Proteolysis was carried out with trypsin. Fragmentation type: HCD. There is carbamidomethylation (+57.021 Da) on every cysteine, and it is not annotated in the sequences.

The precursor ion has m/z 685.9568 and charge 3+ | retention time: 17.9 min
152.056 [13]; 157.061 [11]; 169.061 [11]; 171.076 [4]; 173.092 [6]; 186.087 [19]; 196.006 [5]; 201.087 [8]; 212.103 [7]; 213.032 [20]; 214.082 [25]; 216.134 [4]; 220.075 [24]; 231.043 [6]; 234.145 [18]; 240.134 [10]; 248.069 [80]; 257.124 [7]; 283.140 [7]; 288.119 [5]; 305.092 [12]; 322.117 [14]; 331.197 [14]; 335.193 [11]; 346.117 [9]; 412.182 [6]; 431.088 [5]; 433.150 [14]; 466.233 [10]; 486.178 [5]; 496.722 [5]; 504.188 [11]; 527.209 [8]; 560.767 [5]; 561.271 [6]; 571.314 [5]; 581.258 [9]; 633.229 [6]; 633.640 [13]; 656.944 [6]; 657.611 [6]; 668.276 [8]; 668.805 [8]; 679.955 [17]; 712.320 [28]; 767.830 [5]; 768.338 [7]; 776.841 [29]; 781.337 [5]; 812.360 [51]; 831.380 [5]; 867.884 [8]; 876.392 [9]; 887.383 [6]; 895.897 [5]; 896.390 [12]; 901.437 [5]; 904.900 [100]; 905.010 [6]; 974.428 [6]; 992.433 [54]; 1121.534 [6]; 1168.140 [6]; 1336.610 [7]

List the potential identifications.
SCGQAESSEKPNAEDMTSK
Match probability: 99%

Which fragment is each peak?
  173.092 internal AE-CO
  186.087 internal GQ
  201.087 internal AE
  212.103 internal PN
  216.134 y2-H2O
  220.075 a2
  234.145 y2
  248.069 b2
  257.124 internal GQA
  283.140 internal PNA
  288.119 internal AES
  305.092 b3
  335.193 y3
  346.117 internal CGQ
  412.182 internal PNAE
  433.150 b4
  466.233 y4
  486.178 b5-H2O
  496.722 y9++
  504.188 b5
  527.209 internal PNAED
  560.767 y10++
  561.271 y10++ 13C
  581.258 y5
  633.229 b6
  656.944 y18+++
  668.805 y12++
  679.955 parent-H2O+++
  712.320 y13++
  767.830 y14-H2O++
  768.338 y14-H2O++ 13C
  776.841 y14++
  781.337 y7
  812.360 y15++
  867.884 y16-NH3++
  876.392 y16++
  895.897 y17-H2O++
  896.390 y17-NH3++
  904.900 y17++
  974.428 y9-H2O
  992.433 y9
  1336.610 y12